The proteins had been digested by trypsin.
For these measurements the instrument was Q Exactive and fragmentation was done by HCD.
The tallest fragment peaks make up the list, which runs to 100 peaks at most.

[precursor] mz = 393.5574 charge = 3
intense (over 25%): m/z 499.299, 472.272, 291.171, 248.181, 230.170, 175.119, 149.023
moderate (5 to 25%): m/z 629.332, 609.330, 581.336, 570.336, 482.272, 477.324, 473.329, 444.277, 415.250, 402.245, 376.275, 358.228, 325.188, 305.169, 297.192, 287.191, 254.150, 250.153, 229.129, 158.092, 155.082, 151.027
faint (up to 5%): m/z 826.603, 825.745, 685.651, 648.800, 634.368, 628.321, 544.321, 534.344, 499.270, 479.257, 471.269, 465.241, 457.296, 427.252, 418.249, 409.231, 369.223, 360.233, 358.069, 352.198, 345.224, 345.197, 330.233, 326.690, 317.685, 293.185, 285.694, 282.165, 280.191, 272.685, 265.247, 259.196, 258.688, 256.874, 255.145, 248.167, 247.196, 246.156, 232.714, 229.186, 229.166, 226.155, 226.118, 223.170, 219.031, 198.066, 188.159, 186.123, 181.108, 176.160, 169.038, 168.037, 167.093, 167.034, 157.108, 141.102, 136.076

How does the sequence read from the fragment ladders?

Precursor record: m/z 393.5574 | charge 3+ | neutral mass 1177.650 Da.

y ladder (C-terminus first), start = water + proton (19.018):
y1 175.119: +156.101 = R
y2 246.156: +71.037 = A
y3 345.224: +99.068 = V
y4 402.245: +57.021 = G
y5 499.299: +97.054 = P
y6 570.336: +71.037 = A
Last y ion to MH+: 608.32 = unidentified residues

b ions: N-terminus first, starting mass one proton (1.007):
b1 287.191: +286.184 = G with the terminal +229.16
b2 358.228: +71.037 = A
b3 415.250: +57.022 = G
b4 472.272: +57.022 = G
b5 609.330: +137.058 = H

Match: (tmt)-GAGGHAPGVAR, calculated mass 1177.652 Da.

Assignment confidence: near certain
Annotation: 175.119 y_1 +R, 246.156 y_2 +A, 345.224 y_3 +V, 402.245 y_4 +G, 499.299 y_5 +P, 250.153 y_5^2, 570.336 y_6 +A, 287.191 b_1 +(tmt)-G, 358.228 b_2 +A, 415.250 b_3 +G, 472.272 b_4 +G, 609.330 b_5 +H, 305.169 b_5^2, 157.108 y_1-H2O, 158.092 y_1-NH3, 229.129 y_2-NH3, 482.272 y_5-NH3, 259.196 a_1, 330.233 a_2, 444.277 a_4, 581.336 a_5, 155.082 int PG, 226.118 int APG, 254.150 int PGV, 325.188 int APGV, 230.170 intact tag